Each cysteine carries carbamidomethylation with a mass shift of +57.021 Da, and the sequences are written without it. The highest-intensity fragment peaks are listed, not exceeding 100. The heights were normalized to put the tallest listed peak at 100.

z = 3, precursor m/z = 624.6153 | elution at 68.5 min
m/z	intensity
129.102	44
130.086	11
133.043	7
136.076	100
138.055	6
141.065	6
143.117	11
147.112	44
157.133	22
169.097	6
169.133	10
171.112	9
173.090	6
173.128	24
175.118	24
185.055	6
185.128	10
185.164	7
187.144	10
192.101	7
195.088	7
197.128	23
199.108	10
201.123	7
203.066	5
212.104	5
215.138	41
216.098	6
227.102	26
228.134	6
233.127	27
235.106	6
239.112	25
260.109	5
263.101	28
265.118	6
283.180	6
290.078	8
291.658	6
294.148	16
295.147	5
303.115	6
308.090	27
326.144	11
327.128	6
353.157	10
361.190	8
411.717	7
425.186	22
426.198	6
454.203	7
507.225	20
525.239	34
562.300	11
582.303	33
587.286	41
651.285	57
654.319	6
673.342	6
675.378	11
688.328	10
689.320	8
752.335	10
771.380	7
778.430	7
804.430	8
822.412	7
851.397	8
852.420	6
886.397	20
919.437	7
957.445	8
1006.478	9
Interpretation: THNTAVFDAYTPEMM(ox)K
Match confidence: 0.95
Lower-ranked matches: none found
Modifications: oxidation on M15
Chemical formula: C81H122N20O27S2
Intensity explained: 47%
Backbone bonds with an ion: 12 of 15
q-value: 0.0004
Order not shown by the fragments: T1-H2, V6-F7, P12-E13
Interpreted peaks:
y1-H2O 129.102
y1-NH3 130.086
Imm-Y 136.076
y1 147.112
b2 239.112
y2 294.148
y5^2 326.144
b3 353.157
y3-CH4SO 361.190
y3 425.186
b4 454.203
b5-H2O 507.225
b5 525.239
y5-CH4SO 587.286
y5 651.285
y6-CH4SO 688.328
y6 752.335
b7 771.380
y7-CH4SO 851.397
b8 886.397
b9 957.445

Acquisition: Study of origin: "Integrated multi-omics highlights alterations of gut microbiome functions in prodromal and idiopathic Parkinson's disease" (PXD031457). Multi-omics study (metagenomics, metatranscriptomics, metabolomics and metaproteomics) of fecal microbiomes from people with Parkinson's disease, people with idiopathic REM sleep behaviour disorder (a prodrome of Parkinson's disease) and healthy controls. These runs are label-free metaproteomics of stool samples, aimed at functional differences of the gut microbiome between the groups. Sample details: organism: human gut metagenome; material: feces. Digestion enzyme: trypsin. Source instrument: Q Exactive HF.